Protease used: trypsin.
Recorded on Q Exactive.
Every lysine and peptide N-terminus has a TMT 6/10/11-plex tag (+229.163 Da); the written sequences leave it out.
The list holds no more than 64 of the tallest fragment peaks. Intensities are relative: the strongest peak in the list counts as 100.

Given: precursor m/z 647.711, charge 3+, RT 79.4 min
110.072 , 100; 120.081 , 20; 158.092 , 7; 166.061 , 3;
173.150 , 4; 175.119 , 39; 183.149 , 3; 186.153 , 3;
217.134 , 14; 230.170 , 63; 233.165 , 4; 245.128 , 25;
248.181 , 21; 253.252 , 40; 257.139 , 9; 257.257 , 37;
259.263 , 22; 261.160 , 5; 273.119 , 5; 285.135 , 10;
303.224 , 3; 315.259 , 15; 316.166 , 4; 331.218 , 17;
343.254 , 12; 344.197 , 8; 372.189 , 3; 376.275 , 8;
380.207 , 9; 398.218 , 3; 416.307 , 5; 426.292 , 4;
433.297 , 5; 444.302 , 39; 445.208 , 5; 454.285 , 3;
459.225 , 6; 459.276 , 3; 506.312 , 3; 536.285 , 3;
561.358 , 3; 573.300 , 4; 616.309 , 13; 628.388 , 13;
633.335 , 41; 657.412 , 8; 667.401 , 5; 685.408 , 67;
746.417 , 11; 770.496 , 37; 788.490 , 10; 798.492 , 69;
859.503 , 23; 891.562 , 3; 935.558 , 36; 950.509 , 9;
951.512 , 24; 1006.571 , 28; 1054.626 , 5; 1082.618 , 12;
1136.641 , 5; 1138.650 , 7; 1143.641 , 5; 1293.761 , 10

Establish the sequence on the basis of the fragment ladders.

Precursor m/z 647.711, charge 3+, neutral mass 1940.111 Da.

y ions in order from the C-terminus, measured from water plus a proton (19.018):
y1 175.119: +156.101 = R
y ion 536.285: +361.166 = an unread stretch
y ion 633.335: +97.050 = P
y ion 746.417: +113.082 = L/I
y ion 859.503: +113.086 = L/I
y ion 1006.571: +147.068 = F
y ion 1143.641: +137.070 = H
Between the last y ion and the whole peptide (MH+): 797.48 = an unread stretch

b series, reading in from the N-terminus, initial value a proton (1.007):
b1 331.218: +330.211 = T with the terminal +229.16
b2 444.302: +113.084 = L/I
b4 628.388: +184.086 = tentatively P + S, order unknown
b5 685.408: +57.020 = G
b6 798.492: +113.084 = L/I
b7 935.558: +137.066 = H
b8 1082.618: +147.060 = F

Sequence with mass gaps: TL[184.086 Da]GLHFLLP[361.166 Da]R. L stands for leucine or isoleucine, which have the same mass.

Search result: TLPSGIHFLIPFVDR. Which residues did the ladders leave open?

PS weighs 184.085, for the gap of 184.086.
FVD weighs 361.164, for the gap of 361.166.
The peptide's calculated mass is 1940.109 Da.

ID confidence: 99%
Peak labels: 110.072 (H immonium), 798.492 (b6), 685.408 (b5), 230.170 (tag ion), 633.335 (y5), 444.302 (b2), 175.119 (y1), 770.496 (a6), 935.558 (b7), 1006.571 (y8), 245.128 (int. PF), 859.503 (y7), 120.081 (F immonium), 331.218 (b1), 217.134 (int. PF-CO), 628.388 (b4), 616.309 (y5-NH3), 1082.618 (b8), 746.417 (y6), 285.135 (int. HF), 257.139 (int. HF-CO), 344.197 (int. PFV), 657.412 (a5), 158.092 (y1-NH3), 459.225 (int. PFVD), 1143.641 (y9), 416.307 (a2), 667.401 (b5-H2O), 261.160 (int. FL), 273.119 (y2-NH3), 1054.626 (a8), 233.165 (int. FL-CO), 426.292 (b2-H2O), 398.218 (int. IHF), 536.285 (y4), 372.189 (y3-NH3), 459.276 (b7-H2O++), 303.224 (a1)